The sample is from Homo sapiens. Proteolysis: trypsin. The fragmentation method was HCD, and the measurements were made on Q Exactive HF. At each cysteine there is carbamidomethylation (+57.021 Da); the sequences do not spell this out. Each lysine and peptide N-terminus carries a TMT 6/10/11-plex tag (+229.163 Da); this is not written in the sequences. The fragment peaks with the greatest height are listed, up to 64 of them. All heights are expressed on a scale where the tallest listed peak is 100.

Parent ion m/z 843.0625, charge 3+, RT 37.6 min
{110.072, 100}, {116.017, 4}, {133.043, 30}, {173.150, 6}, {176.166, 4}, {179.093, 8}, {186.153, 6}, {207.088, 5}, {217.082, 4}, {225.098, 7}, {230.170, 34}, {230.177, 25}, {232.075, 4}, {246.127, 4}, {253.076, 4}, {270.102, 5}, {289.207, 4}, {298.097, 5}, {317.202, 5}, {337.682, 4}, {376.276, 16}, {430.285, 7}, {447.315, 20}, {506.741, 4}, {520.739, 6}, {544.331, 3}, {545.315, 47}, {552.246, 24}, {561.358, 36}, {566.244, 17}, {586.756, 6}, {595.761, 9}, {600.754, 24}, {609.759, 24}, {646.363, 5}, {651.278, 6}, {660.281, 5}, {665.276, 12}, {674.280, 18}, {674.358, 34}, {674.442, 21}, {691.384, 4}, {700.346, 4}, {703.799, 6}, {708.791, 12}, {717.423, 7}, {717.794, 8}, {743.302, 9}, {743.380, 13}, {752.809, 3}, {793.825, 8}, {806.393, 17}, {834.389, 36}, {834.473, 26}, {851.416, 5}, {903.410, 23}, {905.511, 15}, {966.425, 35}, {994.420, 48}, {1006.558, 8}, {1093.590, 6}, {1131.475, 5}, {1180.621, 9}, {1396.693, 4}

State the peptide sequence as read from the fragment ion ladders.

From precursor m/z 843.0625 and charge 3+, the neutral mass comes to 2526.166 Da.

From the C-terminus, the y series, with water plus one proton (19.018) as its origin:
y1 376.276: +357.258 = K(+229.16)
y2 447.315: +71.039 = A
y3 561.358: +114.043 = N
y4 674.442: +113.084 = L/I
y5 834.473: +160.031 = C(+57.02)
y6 905.511: +71.038 = A
y7 1006.558: +101.047 = T
y8 1093.590: +87.032 = S
y9 1180.621: +87.031 = S
y11 1396.693: +216.072 = a gap, perhaps D + T, or E + S
Difference between MH+ and the last y ion: 1130.48 = a gap (residues unknown)

b series, N-terminal residue first, counted from a proton (1.007):
b1 317.202: +316.195 = S with the terminal +229.16
b2 430.285: +113.083 = L/I
b3 545.315: +115.030 = D
b4 674.358: +129.043 = E
b5 834.389: +160.031 = C(+57.02)
b6 994.420: +160.031 = C(+57.02)
b7 1131.475: +137.055 = H

So far the sequence reads SLDECCH{216.072}SSTACLNAK, with masses in place of the unread parts. Any L could be I.

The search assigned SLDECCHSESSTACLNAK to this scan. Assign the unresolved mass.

SE weighs 216.075, for the gap of 216.072.
Whole peptide: calculated 2526.155 Da, measured 2526.166.

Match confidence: 99%
Peak annotations:
ion	m/z
imm(H)	110.072
imm(C(cam))	133.043
HS-H2O internal	207.088
SE internal	217.082
HS internal	225.098
tag ion	230.170
AC internal	232.075
CH-CO internal	270.102
a1	289.207
CH internal	298.097
b1	317.202
y1	376.276
b2	430.285
y2	447.315
y3-NH3	544.331
b3	545.315
y3	561.358
b7++	566.244
b8-H2O++	600.754
b8++	609.759
a4	646.363
b9-H2O++	665.276
b9++	674.280
b4	674.358
y4	674.442
b10-H2O++	708.791
b10++	717.794
a5	806.393
b5	834.389
y5	834.473
y6	905.511
a6	966.425
b6	994.420
y7	1006.558
y8	1093.590
b7	1131.475
y9	1180.621
y11	1396.693